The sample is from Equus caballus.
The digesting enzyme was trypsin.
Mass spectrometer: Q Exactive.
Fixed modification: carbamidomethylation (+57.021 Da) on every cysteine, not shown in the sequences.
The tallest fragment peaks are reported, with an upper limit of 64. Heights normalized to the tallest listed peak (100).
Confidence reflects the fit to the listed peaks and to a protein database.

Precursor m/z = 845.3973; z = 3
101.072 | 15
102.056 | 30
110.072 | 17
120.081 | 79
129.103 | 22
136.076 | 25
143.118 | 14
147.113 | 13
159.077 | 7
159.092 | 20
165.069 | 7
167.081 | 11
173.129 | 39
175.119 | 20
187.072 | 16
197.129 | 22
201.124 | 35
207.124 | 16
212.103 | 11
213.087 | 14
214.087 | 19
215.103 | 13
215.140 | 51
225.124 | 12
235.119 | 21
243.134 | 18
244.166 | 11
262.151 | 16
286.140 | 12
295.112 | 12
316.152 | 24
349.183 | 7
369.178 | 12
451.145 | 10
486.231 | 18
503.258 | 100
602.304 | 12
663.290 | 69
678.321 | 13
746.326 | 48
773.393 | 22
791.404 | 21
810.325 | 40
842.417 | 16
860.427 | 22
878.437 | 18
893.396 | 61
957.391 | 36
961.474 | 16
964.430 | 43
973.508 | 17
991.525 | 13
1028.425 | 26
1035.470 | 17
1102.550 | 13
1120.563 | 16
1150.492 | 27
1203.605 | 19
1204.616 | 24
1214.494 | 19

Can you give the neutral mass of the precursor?
2533.170 Da, from (m/z − 1.00728) × 3.

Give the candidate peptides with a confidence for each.
* ELGSPHGISLETVDAAFM[Oxidation]CPGSSR, probability 99%

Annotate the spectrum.
102.056 -> a1 | 110.072 -> immonium H | 120.081 -> immonium F | 159.077 -> internal DA-CO | 173.129 -> internal IS-CO | 175.119 -> y1 | 187.072 -> internal DA | 201.124 -> internal IS | 207.124 -> internal PH-CO | 215.103 -> internal VD | 215.140 -> a2 | 225.124 -> b2-H2O | 235.119 -> internal PH | 243.134 -> b2 | 262.151 -> y2 | 286.140 -> internal VDA | 295.112 -> internal FM[Oxidation] | 316.152 -> internal TVD | 349.183 -> y3 | 369.178 -> b4-H2O | 486.231 -> y5-NH3 | 503.258 -> y5 | 602.304 -> b12-H2O 2+ | 663.290 -> y6 | 678.321 -> b7 | 746.326 -> y7-CH4SO | 773.393 -> b8-H2O | 791.404 -> b8 | 810.325 -> y7 | 860.427 -> b9-H2O | 878.437 -> b9 | 893.396 -> y8-CH4SO | 957.391 -> y8 | 964.430 -> y9-CH4SO | 973.508 -> b10-H2O | 991.525 -> b10 | 1028.425 -> y9 | 1035.470 -> y10-CH4SO | 1102.550 -> b11-H2O | 1120.563 -> b11 | 1150.492 -> y11-CH4SO | 1203.605 -> b12-H2O | 1204.616 -> b12-H2O isotope | 1214.494 -> y11

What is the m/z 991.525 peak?
m/z 991.525 = b10; the first 10 residues (ELGSPHGISL), charge 1+.